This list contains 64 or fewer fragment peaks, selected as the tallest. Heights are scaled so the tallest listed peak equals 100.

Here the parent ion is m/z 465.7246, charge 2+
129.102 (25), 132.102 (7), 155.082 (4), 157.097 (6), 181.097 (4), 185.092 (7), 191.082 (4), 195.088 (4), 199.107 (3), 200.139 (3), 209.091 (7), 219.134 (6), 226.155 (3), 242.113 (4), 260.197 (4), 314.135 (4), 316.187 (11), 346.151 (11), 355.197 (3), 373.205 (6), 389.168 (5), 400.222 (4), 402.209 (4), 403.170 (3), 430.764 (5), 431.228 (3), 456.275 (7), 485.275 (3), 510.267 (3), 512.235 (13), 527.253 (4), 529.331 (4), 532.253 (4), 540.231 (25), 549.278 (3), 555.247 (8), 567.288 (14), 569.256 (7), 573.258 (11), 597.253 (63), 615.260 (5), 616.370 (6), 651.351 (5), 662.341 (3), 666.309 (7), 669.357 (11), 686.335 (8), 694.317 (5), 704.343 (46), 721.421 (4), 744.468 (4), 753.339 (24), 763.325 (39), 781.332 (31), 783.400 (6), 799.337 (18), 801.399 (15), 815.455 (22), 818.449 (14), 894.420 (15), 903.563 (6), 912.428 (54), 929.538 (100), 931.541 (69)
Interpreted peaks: 132.102: y1 +L, 219.134: y2 +S, 316.187: y3 +P, 373.205: y4 +G, 510.267: y5 +H, 567.288: y6 +G, 704.343: y7 +H, 801.399: y8 +P, 615.260: b6, 355.197: y4-H2O, 549.278: y6-H2O, 686.335: y7-H2O, 209.091: b2-H2O, 346.151: b3-H2O, 403.170: b4-H2O, 540.231: b5-H2O, 597.253: b6-H2O, 781.332: b8-H2O, 199.107: a2, 242.113: internal-GPS, 389.168: internal-HGHG
Possible identities:
  EPHGHGPSL, probability 99%
Modified residues: none
Formula: C40H59N13O13
Mass error: -0.9 ppm
Intensity explained: 34%
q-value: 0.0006
From protein: Zinc transporter ZIP3 (SLC39A3, Q9BRY0)
Position in protein: 149-157
Species: Homo sapiens
Stretches of unproven order: none

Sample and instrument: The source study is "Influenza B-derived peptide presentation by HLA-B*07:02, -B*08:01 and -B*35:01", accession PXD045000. Species of origin: Homo sapiens. Conditions of this sample: strain: C1R.B*07:02; material: B-lymphoblastoid cells; genotype: transfected with HLA-B*07:02; treatment: uninfected; extract: HLA class I peptides immunopurified with W6/32 antibody; fraction: pool 8. The peptides went into the measurement without being digested by a protease. Which instrument? Q Exactive.